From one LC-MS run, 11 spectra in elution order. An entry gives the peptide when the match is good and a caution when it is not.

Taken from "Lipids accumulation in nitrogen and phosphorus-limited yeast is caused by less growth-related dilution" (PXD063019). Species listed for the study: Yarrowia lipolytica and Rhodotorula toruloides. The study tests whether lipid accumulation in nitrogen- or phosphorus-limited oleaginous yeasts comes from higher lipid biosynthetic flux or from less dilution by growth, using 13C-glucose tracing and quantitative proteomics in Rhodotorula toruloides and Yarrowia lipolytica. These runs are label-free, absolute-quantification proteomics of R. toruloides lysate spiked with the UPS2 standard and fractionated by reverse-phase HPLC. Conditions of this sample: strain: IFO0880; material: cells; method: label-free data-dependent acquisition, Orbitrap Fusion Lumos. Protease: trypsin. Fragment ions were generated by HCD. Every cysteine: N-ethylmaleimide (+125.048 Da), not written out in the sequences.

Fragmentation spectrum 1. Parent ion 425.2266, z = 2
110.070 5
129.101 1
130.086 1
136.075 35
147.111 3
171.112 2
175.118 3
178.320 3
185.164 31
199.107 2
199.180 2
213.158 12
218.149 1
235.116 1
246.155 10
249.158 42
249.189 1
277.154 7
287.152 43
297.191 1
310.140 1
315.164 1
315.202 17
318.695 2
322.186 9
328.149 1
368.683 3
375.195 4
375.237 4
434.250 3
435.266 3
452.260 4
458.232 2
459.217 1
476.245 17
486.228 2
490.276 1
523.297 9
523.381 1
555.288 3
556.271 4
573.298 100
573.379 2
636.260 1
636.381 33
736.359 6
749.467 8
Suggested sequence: IYPTEAR
Probability: 0.98
Other possibilities: none close
Formula: C38H60N10O12
Theoretical neutral mass: 848.4392 Da
Bond coverage: 6 of 6
Matched peaks: 136.075 = Y immonium, 171.112 = internal PT-28, 175.118 = y1, 199.107 = internal PT, 246.155 = y2, 249.158 = a2, 277.154 = b2, 287.152 = y5^2, 310.140 = internal PTE-18, 328.149 = internal PTE, 368.683 = y6^2, 375.195 = y3, 458.232 = y4-18, 459.217 = y4-17, 476.245 = y4, 555.288 = y5-18, 556.271 = y5-17, 573.298 = y5, 736.359 = y6
Probable second peptide in the scan: VLLAHPAK/2 at m/z 424.77, with 147.111 = y1, 213.158 = b2, 218.149 = y2, 315.202 = y3, 452.260 = y4, 523.297 = y5, 636.381 = y6, 749.467 = y7

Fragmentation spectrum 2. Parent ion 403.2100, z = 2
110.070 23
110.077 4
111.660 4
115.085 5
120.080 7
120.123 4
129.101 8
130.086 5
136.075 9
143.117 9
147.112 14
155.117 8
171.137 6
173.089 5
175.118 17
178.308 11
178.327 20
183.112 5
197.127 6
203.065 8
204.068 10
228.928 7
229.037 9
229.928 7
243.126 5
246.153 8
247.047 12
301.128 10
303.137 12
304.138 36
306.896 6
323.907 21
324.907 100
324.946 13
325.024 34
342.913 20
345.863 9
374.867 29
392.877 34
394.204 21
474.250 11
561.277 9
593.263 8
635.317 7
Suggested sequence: unassigned

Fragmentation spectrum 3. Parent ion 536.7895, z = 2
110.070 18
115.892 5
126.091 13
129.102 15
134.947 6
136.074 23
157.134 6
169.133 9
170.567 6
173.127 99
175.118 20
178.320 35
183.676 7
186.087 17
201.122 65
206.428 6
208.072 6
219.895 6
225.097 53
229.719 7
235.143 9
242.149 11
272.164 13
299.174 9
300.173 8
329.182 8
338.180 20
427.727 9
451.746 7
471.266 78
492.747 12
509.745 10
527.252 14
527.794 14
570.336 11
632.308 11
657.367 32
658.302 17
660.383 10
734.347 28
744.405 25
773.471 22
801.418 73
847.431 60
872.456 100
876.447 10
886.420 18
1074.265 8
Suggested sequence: no reliable match

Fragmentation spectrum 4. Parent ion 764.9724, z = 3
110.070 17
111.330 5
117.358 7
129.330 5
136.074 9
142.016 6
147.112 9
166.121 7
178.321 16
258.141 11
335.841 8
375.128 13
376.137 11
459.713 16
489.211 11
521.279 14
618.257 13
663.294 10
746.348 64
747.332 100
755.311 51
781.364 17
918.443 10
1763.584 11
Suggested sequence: unidentified

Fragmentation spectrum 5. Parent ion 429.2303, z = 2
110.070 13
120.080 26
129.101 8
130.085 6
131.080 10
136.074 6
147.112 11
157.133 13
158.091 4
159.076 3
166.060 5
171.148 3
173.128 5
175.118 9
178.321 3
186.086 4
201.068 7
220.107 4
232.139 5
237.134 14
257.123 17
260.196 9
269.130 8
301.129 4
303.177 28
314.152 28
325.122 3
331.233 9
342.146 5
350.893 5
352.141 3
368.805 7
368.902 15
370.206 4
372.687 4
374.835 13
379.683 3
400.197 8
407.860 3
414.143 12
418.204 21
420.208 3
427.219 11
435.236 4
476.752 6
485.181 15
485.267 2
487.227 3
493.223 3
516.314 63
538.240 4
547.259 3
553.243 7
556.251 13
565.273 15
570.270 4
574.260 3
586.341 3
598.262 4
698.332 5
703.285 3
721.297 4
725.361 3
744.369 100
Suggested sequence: LCGQALK
Probability: 0.65
Other possibilities: none close
Matched peaks: 129.101 = y1-18, 130.085 = y1-17, 147.112 = y1, 257.123 = internal GQA, 260.196 = y2, 314.152 = a2, 331.233 = y3, 342.146 = b2, 370.206 = internal GQAL, 372.687 = y6^2, 414.143 = internal CGQ, 485.181 = internal CGQA, 516.314 = y5, 570.270 = a5, 598.262 = b5, 744.369 = y6
Probable second peptide in the scan: VHYSSM(+15.99)FDAGR/3 at m/z 429.19, with 175.118 = y1, 232.139 = y2, 237.134 = b2, 303.177 = y3, 400.197 = b3, 418.204 = y4, 487.227 = b4, 565.273 = y5, 574.260 = b5, 721.297 = b6

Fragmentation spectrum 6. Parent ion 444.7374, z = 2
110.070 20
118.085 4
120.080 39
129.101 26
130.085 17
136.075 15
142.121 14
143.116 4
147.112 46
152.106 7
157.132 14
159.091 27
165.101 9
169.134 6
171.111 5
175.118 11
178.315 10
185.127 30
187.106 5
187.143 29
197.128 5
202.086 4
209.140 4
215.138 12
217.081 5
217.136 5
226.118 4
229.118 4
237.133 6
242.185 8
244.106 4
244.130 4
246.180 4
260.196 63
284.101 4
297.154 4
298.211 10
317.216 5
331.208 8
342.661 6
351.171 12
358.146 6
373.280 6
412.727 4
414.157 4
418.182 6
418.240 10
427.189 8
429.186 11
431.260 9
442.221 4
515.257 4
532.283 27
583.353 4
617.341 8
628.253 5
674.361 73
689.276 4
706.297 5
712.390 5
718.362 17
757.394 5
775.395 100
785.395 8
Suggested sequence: IGWNSVGR
Probability: 0.95
Other possibilities: none close
Formula: C39H61N13O11
Theoretical neutral mass: 887.4613 Da
Bond coverage: 5 of 7
Matched peaks: 143.116 = a2, 159.091 = W immonium, 171.111 = b2, 175.118 = y1, 226.118 = internal SVG-18, 244.130 = internal SVG, 331.208 = y3, 351.171 = y6-17^2, 418.240 = y4, 515.257 = y5-17, 532.283 = y5, 718.362 = y6

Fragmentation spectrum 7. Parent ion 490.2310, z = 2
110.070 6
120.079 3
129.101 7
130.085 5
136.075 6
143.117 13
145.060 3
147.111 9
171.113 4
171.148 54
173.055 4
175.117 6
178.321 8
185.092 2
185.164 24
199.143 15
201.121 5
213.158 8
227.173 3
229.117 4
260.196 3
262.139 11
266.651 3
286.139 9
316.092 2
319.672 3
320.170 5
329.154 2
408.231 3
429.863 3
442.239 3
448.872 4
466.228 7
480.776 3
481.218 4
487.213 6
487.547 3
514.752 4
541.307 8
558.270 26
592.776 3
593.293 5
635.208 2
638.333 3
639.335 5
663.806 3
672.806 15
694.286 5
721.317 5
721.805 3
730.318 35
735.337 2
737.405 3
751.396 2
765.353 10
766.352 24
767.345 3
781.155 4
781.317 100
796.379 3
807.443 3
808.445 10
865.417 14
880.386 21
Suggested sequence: VVSCGFDK
Probability: 0.95
Other possibilities: none close
Formula: C43H66N10O14S
Theoretical neutral mass: 978.4481 Da
Bond coverage: 6 of 7
Matched peaks: 120.079 = F immonium, 129.101 = y1-18, 130.085 = y1-17, 147.111 = y1, 171.148 = a2, 199.143 = b2, 262.139 = y2, 466.228 = y4, 481.218 = precursor-18^2, 694.286 = y5, 781.317 = y6, 880.386 = y7

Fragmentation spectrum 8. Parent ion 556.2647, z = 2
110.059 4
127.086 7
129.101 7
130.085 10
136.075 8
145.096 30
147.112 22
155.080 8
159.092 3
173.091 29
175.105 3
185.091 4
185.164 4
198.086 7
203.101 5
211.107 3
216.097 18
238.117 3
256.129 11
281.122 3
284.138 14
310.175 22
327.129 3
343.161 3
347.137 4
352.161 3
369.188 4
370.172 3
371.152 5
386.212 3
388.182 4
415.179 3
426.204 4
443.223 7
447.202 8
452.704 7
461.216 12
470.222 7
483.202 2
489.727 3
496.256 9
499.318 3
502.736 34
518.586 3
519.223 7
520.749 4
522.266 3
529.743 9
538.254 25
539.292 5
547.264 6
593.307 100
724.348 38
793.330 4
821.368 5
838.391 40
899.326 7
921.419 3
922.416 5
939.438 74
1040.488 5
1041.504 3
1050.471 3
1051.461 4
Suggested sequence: not identified

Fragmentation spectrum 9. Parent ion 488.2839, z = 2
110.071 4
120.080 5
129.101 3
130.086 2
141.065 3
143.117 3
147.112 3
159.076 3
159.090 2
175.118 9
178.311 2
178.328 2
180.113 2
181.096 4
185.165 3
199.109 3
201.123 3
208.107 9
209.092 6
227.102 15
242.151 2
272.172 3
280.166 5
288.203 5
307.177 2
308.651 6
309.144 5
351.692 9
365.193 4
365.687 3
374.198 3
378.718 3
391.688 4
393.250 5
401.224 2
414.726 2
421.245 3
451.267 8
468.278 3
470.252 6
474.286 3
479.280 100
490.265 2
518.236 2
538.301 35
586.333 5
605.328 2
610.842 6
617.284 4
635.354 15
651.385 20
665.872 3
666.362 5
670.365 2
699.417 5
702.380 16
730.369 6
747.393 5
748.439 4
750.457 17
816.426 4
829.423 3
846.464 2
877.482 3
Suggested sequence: QPVLSYIR
Probability: 0.95
Other possibilities: none close
Formula: C45H74N12O12
Theoretical neutral mass: 974.5549 Da
Bond coverage: 6 of 7
Matched peaks: 175.118 = y1, 201.123 = internal LS, 208.107 = b2-18, 209.092 = b2-17, 288.203 = y2, 307.177 = b3-18, 421.245 = b4-17, 451.267 = y3, 479.280 = precursor-18^2, 538.301 = y4, 651.385 = y5, 670.365 = b6-18, 750.457 = y6

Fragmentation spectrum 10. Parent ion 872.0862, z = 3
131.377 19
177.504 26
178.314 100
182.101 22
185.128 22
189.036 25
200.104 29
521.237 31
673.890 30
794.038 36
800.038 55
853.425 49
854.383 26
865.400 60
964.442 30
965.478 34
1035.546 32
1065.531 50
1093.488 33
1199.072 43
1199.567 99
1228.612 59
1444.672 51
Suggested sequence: unknown

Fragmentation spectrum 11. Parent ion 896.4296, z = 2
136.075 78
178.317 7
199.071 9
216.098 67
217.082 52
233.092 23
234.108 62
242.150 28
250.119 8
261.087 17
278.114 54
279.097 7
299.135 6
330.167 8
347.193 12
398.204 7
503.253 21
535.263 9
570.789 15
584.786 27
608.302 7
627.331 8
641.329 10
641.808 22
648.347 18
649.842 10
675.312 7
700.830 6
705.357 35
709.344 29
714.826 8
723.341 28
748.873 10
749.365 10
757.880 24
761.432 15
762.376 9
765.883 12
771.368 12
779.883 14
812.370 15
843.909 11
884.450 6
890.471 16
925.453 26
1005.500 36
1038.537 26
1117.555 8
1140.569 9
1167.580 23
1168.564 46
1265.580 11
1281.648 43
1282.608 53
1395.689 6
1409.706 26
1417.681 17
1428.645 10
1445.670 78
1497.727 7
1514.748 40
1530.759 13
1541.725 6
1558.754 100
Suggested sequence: unknown